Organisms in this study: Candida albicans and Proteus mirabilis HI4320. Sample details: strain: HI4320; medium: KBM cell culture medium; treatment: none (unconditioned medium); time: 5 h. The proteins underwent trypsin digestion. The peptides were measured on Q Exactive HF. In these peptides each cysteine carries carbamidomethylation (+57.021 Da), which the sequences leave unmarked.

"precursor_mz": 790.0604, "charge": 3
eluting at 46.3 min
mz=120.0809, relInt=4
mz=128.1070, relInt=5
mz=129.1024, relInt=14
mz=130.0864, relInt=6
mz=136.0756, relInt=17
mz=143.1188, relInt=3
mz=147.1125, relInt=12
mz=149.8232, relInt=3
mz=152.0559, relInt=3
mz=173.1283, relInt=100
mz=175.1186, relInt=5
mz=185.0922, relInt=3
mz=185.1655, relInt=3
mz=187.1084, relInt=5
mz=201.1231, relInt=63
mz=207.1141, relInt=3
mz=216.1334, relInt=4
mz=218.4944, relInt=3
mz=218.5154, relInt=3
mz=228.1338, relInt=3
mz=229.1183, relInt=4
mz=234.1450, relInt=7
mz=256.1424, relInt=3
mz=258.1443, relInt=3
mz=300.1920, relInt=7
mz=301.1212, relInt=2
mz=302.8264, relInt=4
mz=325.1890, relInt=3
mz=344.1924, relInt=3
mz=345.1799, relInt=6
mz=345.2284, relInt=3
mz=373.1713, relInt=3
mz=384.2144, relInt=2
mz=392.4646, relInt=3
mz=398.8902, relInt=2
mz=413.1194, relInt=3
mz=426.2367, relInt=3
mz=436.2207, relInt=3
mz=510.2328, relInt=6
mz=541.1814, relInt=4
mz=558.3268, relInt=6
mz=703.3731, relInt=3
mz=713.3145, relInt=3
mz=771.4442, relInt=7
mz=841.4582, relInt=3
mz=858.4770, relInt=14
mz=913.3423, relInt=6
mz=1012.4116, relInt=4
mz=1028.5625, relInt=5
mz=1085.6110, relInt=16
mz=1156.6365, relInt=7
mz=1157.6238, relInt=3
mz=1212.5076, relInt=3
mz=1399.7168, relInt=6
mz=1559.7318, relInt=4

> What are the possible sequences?
SLVSGLDHCNEAGGLSGRPVQSK
Conf.: firm
Other possibilities: none

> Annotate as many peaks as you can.
129.1024 y1-H2O, 130.0864 y1-NH3, 147.1125 y1, 173.1283 a2, 187.1084 int(VS), 201.1231 b2, 216.1334 y2-H2O, 228.1338 int(VQ), 229.1183 int(LD), 234.1450 y2, 258.1443 int(SGL), 300.1920 b3, 325.1890 int(PVQ), 344.1924 y3-H2O, 345.1799 y3-NH3, 373.1713 int(SGLD), 413.1194 int(DHC), 426.2367 b5-H2O, 541.1814 int(HCNE), 558.3268 y5, 771.4442 y7, 841.4582 y8-NH3, 858.4770 y8, 1085.6110 y11, 1156.6365 y12, 1212.5076 b11, 1399.7168 y14, 1559.7318 y15

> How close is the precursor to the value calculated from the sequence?
A theoretical m/z of 790.0606 puts the error at -0.3 ppm.